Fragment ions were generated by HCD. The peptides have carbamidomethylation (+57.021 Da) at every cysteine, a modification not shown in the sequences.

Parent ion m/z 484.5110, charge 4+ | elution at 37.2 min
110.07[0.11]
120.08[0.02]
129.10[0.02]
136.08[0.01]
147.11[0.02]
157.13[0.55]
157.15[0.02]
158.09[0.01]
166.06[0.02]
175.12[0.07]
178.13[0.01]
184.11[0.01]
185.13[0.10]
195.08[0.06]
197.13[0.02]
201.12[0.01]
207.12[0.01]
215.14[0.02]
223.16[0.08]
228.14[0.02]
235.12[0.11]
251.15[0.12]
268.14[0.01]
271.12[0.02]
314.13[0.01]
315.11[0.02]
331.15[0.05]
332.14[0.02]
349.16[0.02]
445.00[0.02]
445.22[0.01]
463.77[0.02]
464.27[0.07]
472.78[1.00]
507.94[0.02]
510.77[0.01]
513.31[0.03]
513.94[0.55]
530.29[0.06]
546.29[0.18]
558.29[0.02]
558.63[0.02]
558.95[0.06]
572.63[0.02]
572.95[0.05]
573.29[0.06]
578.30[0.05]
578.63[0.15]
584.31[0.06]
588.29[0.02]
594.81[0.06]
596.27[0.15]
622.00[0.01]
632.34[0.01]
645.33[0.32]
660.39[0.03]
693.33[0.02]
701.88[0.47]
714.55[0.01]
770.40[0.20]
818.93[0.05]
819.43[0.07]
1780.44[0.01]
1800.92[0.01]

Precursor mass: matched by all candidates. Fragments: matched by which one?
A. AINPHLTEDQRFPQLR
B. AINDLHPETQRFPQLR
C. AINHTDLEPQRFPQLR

The answer is A, AINPHLTEDQRFPQLR.

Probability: 0.99
Labelled peaks:
  110.07 imm(H)
  120.08 imm(F)
  157.13 a2
  158.09 y1-NH3
  175.12 y1
  185.13 b2
  197.13 int LT-H2O
  207.12 int PH-CO
  215.14 int LT
  223.16 int HL-CO
  228.14 int IN
  235.12 int PH
  251.15 int HL
  349.16 int NPH
  464.27 y7-NH3++
  472.78 y7++
  513.31 y4
  513.94 y12+++
  530.29 y8++
  546.29 y13+++
  584.31 y14+++
  594.81 y9++
  622.00 y15+++
  645.33 y10++
  660.39 y5
  701.88 y11++
  770.40 y12++
  818.93 y13++
  819.43 y13++ isotope